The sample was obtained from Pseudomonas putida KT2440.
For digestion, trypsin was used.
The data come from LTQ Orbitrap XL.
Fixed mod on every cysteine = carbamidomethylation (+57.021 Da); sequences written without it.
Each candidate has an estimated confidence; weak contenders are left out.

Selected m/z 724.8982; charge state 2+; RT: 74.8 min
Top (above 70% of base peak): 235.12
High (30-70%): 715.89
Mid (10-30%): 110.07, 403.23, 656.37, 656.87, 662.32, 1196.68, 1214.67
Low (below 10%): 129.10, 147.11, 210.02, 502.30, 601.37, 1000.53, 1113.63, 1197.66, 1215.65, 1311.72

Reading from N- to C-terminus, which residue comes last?
Lysine [K].

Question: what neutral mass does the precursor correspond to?
1447.782 Da [(m/z − 1.00728) × 2].

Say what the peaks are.
110.07 (immonium H), 129.10 (y1-H2O), 147.11 (y1), 235.12 (b2), 403.23 (y5), 502.30 (y6), 601.37 (y7), 656.37 (y14²⁺), 656.87 (y14²⁺ 13C), 715.89 (p-H2O²⁺), 1000.53 (y11), 1113.63 (y12), 1196.68 (y13-H2O), 1197.66 (y13-NH3), 1214.67 (y13), 1311.72 (y14)

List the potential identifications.
HPTLENGVVVGAGAK
Match probability: 99%

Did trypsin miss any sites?
There are none.